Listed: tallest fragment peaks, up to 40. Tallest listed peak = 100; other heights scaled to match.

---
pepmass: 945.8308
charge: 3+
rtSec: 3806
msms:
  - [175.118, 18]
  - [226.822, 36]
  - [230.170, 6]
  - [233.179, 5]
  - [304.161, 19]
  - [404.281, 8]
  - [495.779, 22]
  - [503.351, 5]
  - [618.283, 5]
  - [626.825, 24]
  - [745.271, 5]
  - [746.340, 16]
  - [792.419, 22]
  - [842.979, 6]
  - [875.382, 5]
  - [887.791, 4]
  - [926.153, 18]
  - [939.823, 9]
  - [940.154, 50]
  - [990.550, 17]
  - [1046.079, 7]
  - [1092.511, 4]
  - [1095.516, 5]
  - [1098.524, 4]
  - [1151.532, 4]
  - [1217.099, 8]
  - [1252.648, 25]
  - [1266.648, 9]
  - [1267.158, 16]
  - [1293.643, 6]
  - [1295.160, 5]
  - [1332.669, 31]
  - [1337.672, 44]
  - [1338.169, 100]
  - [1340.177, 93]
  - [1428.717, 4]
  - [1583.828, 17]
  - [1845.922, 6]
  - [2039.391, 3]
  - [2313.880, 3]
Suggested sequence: (tmtpro)-VVSREDFDK(tmtpro)YLEQGQEER
Match probability: 99%
Alternative assignments: none in contention
PTMs: a TMTpro tag on the N-terminus and a TMTpro tag on K9
Molecular formula: C111[13C]14H197N29[15N]4O41
Calculated monoisotopic mass: 2834.4696 Da
Mass error: +0.3 ppm
Share of listed intensity explained: 40%
Cleavages seen: 10 of 17
Source protein: Cytochrome c oxidase subunit 2 (ctaC, Q6MR15)
Protein positions: 201-218
Order not shown by the fragments: S3-D6, F7-D8, Y10-L11, G14-E16
Identified fragments:
  175.118 y1+
  304.161 y2+
  618.283 y5+
  746.340 y6+
  875.382 y7+
  1151.532 y9+
  1583.828 y10+
  792.419 y10++
  1845.922 y12+
  404.281 b1+
  503.351 b2+
  990.550 b6+
  495.779 b6++
  1252.648 b8+
  626.825 b8++
  842.979 b9++
  939.823 parent-H2O+++
  940.154 parent-NH3+++

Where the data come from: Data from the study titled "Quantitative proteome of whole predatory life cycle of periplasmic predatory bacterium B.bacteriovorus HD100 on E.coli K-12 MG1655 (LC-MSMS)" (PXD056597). organism=Bdellovibrio bacteriovorus HD100. Sample conditions: strain: HD100 and K-12 MG1655; material: cell pellet; genotype: wild type; medium: Ca/HEPES buffer. Proteins were cut into peptides with trypsin. Instrument for these spectra: Orbitrap Fusion Lumos.